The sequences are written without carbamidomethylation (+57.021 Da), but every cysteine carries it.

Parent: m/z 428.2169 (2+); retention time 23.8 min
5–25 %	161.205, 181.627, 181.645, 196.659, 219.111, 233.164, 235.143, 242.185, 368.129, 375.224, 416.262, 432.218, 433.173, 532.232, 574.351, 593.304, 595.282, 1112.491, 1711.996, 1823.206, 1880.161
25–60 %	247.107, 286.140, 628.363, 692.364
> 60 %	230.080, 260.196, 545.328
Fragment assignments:
- y2, 260.196
- y3, 375.224
- y5, 545.328
- y6, 692.364
- b3, 368.129
- y2-H2O, 242.185
- y6-CH4SO, 628.363
- b2-CH4SO, 247.107
- int. GID, 286.140
- int. M(ox)GID, 433.173
Best match: YM(ox)GIDLK
Probability: 99%
Calculated mass: 854.4208 Da | Share of listed intensity explained: 50% | Backbone bonds with an ion: 5 of 6 | Observed mass: 854.419 Da | Residues the ladder does not order: L6-K7

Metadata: This one is from Saccharomyces cerevisiae. Experimental condition: strain: BY4741; material: isolated vacuoles; genotype: vps35 deletion; time: stationary phase. Proteins were proteolysed with trypsin. Spectra were acquired by HCD fragmentation; the instrument was Orbitrap Eclipse.